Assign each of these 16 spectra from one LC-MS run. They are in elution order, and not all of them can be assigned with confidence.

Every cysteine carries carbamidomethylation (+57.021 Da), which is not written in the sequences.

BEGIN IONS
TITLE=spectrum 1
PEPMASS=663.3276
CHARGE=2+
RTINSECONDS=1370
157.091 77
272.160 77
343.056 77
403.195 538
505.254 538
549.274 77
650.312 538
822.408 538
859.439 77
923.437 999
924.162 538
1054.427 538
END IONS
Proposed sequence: SALMTTATPM[Oxidation]SAK (prob. 90%)
Chemical formula: C54H96N14O20S2; Bond coverage: 5 of 12; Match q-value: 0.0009
Peak identities: 272.160 -> b3+; 403.195 -> b4+; 549.274 -> y5+; 650.312 -> y6+; 822.408 -> y8+; 859.439 -> y9-CH4SO+; 923.437 -> y9+

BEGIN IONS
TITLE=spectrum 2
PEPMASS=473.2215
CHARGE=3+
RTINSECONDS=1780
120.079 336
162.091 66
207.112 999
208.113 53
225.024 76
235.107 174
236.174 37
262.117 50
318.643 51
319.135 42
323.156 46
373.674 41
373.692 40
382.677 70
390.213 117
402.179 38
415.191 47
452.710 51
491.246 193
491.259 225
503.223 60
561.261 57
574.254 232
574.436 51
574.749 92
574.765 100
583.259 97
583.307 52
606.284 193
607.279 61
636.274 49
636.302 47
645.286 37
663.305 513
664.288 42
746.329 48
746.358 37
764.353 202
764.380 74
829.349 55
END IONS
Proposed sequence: SFGGFGTTGDTNTR (prob. 90%)
Chemical formula: C59H88N18O23; Bond coverage: 6 of 13; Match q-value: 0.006
Peak identities: 120.079 -> Imm-F; 207.112 -> a2+; 208.113 -> a2+ M+1; 235.107 -> b2+; 262.117 -> internal FGG; 319.135 -> internal GGFG; 323.156 -> y6-H2O++; 373.674 -> y7-H2O++; 382.677 -> y7++; 390.213 -> y3+; 452.710 -> y9-H2O++; 491.259 -> y4+; 583.259 -> y12-H2O++; 606.284 -> y5+; 607.279 -> y5+ M+1; 636.274 -> b7-H2O+; 645.286 -> y6-H2O+; 663.305 -> y6+; 764.353 -> y7+

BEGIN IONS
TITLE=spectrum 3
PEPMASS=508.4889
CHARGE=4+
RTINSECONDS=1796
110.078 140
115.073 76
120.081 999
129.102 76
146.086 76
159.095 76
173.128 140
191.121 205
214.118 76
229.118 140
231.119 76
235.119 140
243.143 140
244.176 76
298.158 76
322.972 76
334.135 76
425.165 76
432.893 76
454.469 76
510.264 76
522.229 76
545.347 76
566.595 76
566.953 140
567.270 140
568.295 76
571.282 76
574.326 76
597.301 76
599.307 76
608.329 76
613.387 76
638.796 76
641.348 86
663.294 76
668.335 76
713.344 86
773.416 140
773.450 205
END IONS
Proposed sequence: FADPHTGEIFTM[Oxidation]ASHEPK (prob. 60%); none of these (prob. 40%)
Peak identities: 120.081 -> Imm-F; 129.102 -> y1-H2O+; 191.121 -> a2+; 334.135 -> b3+; 510.264 -> y4+; 522.229 -> internal PHTGE; 566.595 -> y15+++; 597.301 -> y5+; 668.335 -> y6+

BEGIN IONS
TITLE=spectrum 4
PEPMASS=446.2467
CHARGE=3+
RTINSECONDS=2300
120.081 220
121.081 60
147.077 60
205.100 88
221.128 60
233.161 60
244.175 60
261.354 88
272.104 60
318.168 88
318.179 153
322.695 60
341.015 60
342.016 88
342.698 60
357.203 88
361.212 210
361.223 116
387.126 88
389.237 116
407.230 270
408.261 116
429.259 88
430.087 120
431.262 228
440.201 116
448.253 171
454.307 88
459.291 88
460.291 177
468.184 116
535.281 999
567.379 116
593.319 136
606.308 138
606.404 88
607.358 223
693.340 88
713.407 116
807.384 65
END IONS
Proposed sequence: IGFLVNSASSVSR (prob. 99%)
Chemical formula: C58H97N17O19; Bond coverage: 8 of 12; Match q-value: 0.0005
Peak identities: 120.081 -> Imm-F; 121.081 -> Imm-F M+1; 318.179 -> b3+; 361.223 -> y3+; 431.262 -> b4+; 448.253 -> y4+; 535.281 -> y5+; 606.308 -> y6+; 693.340 -> y7+; 713.407 -> b7-H2O+; 807.384 -> y8+

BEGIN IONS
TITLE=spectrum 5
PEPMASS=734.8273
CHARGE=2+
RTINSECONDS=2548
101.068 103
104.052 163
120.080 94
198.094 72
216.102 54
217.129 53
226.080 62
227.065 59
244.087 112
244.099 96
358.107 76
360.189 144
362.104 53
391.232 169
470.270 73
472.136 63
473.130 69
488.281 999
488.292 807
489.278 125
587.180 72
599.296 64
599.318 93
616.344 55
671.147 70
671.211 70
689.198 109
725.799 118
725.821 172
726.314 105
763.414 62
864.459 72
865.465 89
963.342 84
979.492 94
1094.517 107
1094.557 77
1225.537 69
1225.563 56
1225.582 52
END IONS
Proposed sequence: QDMDDTFQPPFK (prob. 99%)
Chemical formula: C65H93N15O22S; Bond coverage: 8 of 11; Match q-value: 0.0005
Peak identities: 101.068 -> a1+; 104.052 -> Imm-M; 120.080 -> Imm-F; 216.102 -> a2+; 226.080 -> b2-H2O+; 227.065 -> b2-NH3+; 244.087 -> b2+; 358.107 -> b3-NH3+; 362.104 -> internal DMD; 391.232 -> y3+; 470.270 -> y4-H2O+; 472.136 -> b4-H2O+; 473.130 -> b4-NH3+; 488.281 -> y4+; 489.278 -> y4+ M+1; 587.180 -> b5-H2O+; 599.318 -> y5-NH3+; 616.344 -> y5+; 689.198 -> b6-NH3+; 725.821 -> p-H2O++; 726.314 -> p-NH3++; 763.414 -> y6+; 864.459 -> y7+; 963.342 -> b8-H2O+; 979.492 -> y8+; 1094.517 -> y9+; 1225.563 -> y10+

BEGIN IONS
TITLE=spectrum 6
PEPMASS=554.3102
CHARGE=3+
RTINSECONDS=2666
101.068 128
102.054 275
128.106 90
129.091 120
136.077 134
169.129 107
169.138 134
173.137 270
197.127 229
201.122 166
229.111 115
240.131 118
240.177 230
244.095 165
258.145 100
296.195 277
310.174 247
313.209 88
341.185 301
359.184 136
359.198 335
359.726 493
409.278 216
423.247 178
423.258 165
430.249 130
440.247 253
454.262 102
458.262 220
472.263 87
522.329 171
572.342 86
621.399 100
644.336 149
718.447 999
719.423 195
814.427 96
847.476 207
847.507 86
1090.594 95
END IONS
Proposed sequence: VTGTVLDQEPVVLYK (prob. 99%)
Chemical formula: C76H125N17O24; Bond coverage: 11 of 14; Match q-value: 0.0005
Peak identities: 101.068 -> Imm-Q; 102.054 -> Imm-E; 136.077 -> Imm-Y; 169.138 -> internal PV-CO; 197.127 -> internal PV; 201.122 -> b2+; 240.131 -> b3-H2O+; 244.095 -> internal DQ; 258.145 -> b3+; 296.195 -> internal PVV; 310.174 -> y2+; 341.185 -> b4-H2O+; 359.198 -> b4+; 359.726 -> y6++; 409.278 -> internal PVVL; 423.258 -> y3+; 440.247 -> b5-H2O+; 458.262 -> b5+; 522.329 -> y4+; 572.342 -> internal PVVLY; 621.399 -> y5+; 718.447 -> y6+; 814.427 -> b8+; 847.507 -> y7+; 1090.594 -> y9+

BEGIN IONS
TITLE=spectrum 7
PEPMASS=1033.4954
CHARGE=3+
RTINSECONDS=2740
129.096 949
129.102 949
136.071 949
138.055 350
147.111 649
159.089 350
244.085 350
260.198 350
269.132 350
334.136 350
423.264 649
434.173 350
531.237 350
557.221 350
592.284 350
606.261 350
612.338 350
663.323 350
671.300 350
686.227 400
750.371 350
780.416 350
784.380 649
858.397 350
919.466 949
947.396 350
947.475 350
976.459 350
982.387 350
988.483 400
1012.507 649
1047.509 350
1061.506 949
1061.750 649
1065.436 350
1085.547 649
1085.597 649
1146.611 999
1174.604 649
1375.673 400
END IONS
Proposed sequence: GDNREVLYNIISGTSM[Oxidation]SCPHASGAAAYIK (prob. 90%)
Chemical formula: C131H208N38O45S2; Bond coverage: 11 of 28; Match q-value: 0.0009
Peak identities: 129.102 -> y1-H2O+; 147.111 -> y1+; 260.198 -> y2+; 423.264 -> y3+; 531.237 -> b9++; 671.300 -> b6+; 780.416 -> y8+; 784.380 -> b7+; 919.466 -> a8+; 947.475 -> b8+; 988.483 -> y10+; 1061.506 -> b9+; 1085.597 -> y11+; 1174.604 -> b10+

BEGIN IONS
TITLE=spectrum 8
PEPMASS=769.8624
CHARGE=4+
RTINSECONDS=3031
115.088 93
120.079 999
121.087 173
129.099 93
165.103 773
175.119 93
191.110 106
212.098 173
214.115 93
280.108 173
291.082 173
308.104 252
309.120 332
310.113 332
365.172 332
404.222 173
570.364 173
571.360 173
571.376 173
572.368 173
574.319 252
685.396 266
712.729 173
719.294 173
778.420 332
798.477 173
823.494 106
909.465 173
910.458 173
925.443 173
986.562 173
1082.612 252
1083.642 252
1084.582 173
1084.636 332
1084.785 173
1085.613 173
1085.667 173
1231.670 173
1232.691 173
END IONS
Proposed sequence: DSDGHGTHTASTAAGGLVNM[Oxidation]ASLMGFGLGTAR (prob. 40%); DSDGHGTHTASTAAGGLVNMASLM[Oxidation]GFGLGTAR (prob. 20%); none of these (prob. 40%)
Peak identities (first sequence): 120.079 -> Imm-F; 165.103 -> y3-H2O++; 175.119 -> y1+; 310.113 -> internal DGH; 404.222 -> y4+; 574.319 -> y6+; 778.420 -> y8+; 909.465 -> y9+; 910.458 -> y9+ M+1

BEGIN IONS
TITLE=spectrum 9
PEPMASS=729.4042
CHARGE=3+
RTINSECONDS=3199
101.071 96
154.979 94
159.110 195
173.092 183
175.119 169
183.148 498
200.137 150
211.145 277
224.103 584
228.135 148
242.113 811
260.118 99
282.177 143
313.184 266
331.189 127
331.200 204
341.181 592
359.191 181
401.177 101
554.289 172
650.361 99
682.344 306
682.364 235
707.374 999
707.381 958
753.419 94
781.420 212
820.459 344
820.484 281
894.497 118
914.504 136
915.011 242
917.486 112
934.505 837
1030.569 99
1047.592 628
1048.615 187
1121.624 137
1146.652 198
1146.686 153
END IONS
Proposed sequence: ATSVPIASGQQVLNIGNYVVR (prob. 99%)
Chemical formula: C96H160N28O30; Bond coverage: 9 of 20; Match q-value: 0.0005
Peak identities: 101.071 -> Imm-Q; 173.092 -> b2+; 175.119 -> y1+; 183.148 -> internal PI-CO; 200.137 -> internal QV-CO; 211.145 -> internal PI; 228.135 -> internal QV; 242.113 -> b3-H2O+; 282.177 -> internal PIA; 331.200 -> a4+; 341.181 -> b4-H2O+; 359.191 -> b4+; 401.177 -> internal SGQQ; 554.289 -> internal PIASGQ; 650.361 -> y5+; 707.381 -> y6+; 820.459 -> y7+; 914.504 -> y17++; 915.011 -> y17++ M+1; 917.486 -> y8-NH3+; 934.505 -> y8+; 1030.569 -> y9-NH3+; 1047.592 -> y9+; 1146.652 -> y10+

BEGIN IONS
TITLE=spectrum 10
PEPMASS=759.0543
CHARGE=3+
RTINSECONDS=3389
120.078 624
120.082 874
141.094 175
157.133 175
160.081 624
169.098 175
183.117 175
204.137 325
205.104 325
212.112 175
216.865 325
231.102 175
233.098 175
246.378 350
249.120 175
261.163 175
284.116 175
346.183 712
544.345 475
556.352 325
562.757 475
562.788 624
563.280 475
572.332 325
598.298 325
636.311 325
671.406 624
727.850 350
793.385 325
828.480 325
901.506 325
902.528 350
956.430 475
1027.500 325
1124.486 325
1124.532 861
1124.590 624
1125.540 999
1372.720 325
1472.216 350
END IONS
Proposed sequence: MTPFTLIVTFPAGATEGHAEGK (prob. 90%)
Chemical formula: C103H159N25O31S; Bond coverage: 7 of 21; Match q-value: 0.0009
Peak identities: 120.082 -> Imm-F; 204.137 -> y2+; 205.104 -> a2+; 233.098 -> b2+; 346.183 -> internal TPF; 562.757 -> y12++; 598.298 -> y6+; 636.311 -> y13++; 727.850 -> y15-NH3++; 956.430 -> y10+; 1027.500 -> y11+; 1124.532 -> y12+; 1125.540 -> y12+ M+1

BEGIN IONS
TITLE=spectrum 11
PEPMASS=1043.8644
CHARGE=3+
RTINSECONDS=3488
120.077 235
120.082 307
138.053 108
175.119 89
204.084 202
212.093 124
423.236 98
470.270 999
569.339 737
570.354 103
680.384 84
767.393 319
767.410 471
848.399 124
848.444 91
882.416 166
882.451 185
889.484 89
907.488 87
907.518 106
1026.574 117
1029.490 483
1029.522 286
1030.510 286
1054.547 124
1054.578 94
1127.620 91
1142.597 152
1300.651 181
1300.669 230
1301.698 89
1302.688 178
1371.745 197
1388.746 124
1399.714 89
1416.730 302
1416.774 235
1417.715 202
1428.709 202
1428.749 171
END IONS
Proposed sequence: RVVDVPPGSFTFNPSTGAGTIFDSGTVFTR (prob. 99%)
Chemical formula: C141H213N37O44; Bond coverage: 15 of 29; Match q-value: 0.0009
Peak identities: 120.077 -> b2-NH3++; 120.082 -> Imm-F; 175.119 -> y1+; 423.236 -> y3+; 470.270 -> b4+; 569.339 -> b5+; 680.384 -> y6+; 767.410 -> y7+; 848.399 -> y17-H2O++; 882.416 -> y8+; 889.484 -> b9-H2O+; 907.488 -> b9+; 1026.574 -> a10+; 1029.490 -> y9+; 1030.510 -> y9+ M+1; 1054.578 -> b10+; 1142.597 -> y10+; 1300.651 -> y12+; 1302.688 -> b12+; 1388.746 -> a13+; 1399.714 -> b13-NH3+; 1416.730 -> b13+; 1417.715 -> b13+ M+1; 1428.709 -> y14+

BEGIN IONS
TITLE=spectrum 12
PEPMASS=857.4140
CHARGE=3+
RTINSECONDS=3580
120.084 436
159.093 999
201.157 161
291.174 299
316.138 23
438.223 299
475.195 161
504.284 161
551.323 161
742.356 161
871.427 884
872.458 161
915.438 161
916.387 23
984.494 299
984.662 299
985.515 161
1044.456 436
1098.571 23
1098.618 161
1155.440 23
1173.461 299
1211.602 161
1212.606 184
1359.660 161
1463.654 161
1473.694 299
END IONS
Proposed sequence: IALSHGYEIINWEETFNDFGSK (prob. 90%)
Chemical formula: C118H168N28O37; Bond coverage: 10 of 21; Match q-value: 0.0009
Peak identities: 159.093 -> Imm-W; 291.174 -> y3+; 438.223 -> y4+; 504.284 -> b5-H2O+; 742.356 -> b7+; 871.427 -> b8+; 915.438 -> y8+; 984.494 -> b9+; 1044.456 -> y9+; 1173.461 -> y10+; 1211.602 -> b11+; 1212.606 -> b21++

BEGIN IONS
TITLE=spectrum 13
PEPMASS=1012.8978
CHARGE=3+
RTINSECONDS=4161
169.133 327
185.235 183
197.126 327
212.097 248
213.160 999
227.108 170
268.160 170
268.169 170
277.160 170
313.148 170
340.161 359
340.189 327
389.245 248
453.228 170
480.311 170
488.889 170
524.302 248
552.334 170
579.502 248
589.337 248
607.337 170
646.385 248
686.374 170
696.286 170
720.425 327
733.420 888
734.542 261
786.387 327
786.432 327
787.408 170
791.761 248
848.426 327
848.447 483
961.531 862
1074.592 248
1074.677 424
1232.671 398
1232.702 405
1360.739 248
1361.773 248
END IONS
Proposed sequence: VLVPVAPELLAFDPNTGAGTIIDSGTVITR (prob. 90%)
Chemical formula: C137H226N34O43; Bond coverage: 9 of 29; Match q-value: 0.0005
Peak identities: 213.160 -> b2+; 268.169 -> internal PVA; 313.148 -> internal PNT; 340.189 -> internal PEL; 389.245 -> y3+; 524.302 -> internal PELLA; 607.337 -> internal PVAPEL; 646.385 -> y6+; 733.420 -> y7+; 848.447 -> y8+; 961.531 -> y9+; 1074.592 -> y10+; 1232.671 -> y12+; 1360.739 -> y14+

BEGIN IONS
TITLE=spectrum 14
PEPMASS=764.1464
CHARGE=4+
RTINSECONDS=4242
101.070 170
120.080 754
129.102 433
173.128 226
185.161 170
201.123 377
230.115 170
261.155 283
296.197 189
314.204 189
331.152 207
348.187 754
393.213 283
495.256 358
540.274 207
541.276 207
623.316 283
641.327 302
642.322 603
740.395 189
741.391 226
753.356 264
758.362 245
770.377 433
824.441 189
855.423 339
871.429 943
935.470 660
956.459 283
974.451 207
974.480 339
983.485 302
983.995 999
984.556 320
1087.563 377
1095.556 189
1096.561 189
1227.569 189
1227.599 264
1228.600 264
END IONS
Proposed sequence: ISLASEASTNLPPPTFTVDQLTQFFSNK (prob. 90%)
Chemical formula: C138H213N33O45; Bond coverage: 12 of 27; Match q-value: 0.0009
Peak identities: 101.070 -> Imm-Q; 120.080 -> Imm-F; 129.102 -> y1-H2O+; 173.128 -> a2+; 201.123 -> b2+; 230.115 -> internal TQ; 261.155 -> y2+; 296.197 -> b3-H2O+; 314.204 -> b3+; 348.187 -> y3+; 393.213 -> internal PPPT; 495.256 -> y4+; 540.274 -> internal PPPTF; 641.327 -> internal PPPTFT; 642.322 -> y5+; 753.356 -> y6-NH3+; 770.377 -> y6+; 871.429 -> y7+; 935.470 -> y16++; 956.459 -> b10-H2O+; 974.480 -> b10+; 983.995 -> y17++; 1087.563 -> b11+; 1227.599 -> y10+; 1228.600 -> y10+ M+1

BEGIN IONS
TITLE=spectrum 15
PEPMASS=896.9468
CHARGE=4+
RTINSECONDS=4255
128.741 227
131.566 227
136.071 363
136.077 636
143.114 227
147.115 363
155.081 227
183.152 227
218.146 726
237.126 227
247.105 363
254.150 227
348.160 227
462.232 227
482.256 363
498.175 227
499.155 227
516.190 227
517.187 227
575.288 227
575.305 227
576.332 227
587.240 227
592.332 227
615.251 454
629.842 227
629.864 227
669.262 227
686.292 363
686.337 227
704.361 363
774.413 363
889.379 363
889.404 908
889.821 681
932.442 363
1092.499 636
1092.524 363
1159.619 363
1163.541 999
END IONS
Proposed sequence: YTTPLQGLTALVATTYLPGCSNVACGTAQIDEAK (prob. 90%)
Chemical formula: C155H250N40O53S2; Bond coverage: 11 of 33; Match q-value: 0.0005
Peak identities: 136.077 -> Imm-Y; 147.115 -> y1+; 155.081 -> internal PG; 218.146 -> y2+; 237.126 -> a2+; 247.105 -> b2-H2O+; 348.160 -> b3-H2O+; 462.232 -> y4+; 516.190 -> internal PGCSN; 575.305 -> y5+; 615.251 -> internal PGCSNV; 686.337 -> b6-H2O+; 704.361 -> b6+; 774.413 -> y7+; 889.404 -> y17++; 932.442 -> y9+; 1092.499 -> y10+; 1159.619 -> b11+; 1163.541 -> y11+

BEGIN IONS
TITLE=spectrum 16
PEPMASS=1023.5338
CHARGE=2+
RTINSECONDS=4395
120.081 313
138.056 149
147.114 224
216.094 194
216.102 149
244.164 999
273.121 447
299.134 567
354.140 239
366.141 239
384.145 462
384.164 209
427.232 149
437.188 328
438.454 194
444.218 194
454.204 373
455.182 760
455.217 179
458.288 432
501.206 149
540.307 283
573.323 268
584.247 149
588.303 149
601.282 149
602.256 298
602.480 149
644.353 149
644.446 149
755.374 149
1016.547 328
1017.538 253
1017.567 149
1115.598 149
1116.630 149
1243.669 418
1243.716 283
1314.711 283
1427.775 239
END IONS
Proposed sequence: TNGAGAFLAGAVGALMADTLPK (prob. 99%)
Chemical formula: C90H148N24O28S; Bond coverage: 12 of 21; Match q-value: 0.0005
Peak identities: 120.081 -> Imm-F; 147.114 -> y1+; 216.094 -> b2+; 244.164 -> y2+; 273.121 -> b3+; 384.145 -> b5-NH3+; 454.204 -> b6-H2O+; 455.182 -> b6-NH3+; 458.288 -> y4+; 573.323 -> y5+; 601.282 -> b7-H2O+; 602.256 -> b7-NH3+; 644.353 -> y6+; 1016.547 -> y10+; 1017.538 -> y10+ M+1; 1017.567 -> y10+ M+1; 1115.598 -> y11+; 1243.669 -> y13+; 1314.711 -> y14+; 1427.775 -> y15+

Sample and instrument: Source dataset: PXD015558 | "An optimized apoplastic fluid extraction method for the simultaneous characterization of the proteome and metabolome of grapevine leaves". The sample comes from Vitis vinifera. The study optimises a vacuum-infiltration-centrifugation method to extract apoplastic fluid from grapevine leaves for simultaneous proteome and metabolome profiling. Two cultivars, Trincadeira and Regent, were sampled from clonal plants. Proteins were fractionated by 1D gel and digested in-gel. Experimental condition: material: leaf apoplastic fluid; extract: apoplastic proteins, methanol/ammonium acetate precipitated, in-gel trypsin digest. Peptides were produced with trypsin as the protease. MS used: TripleTOF 6600.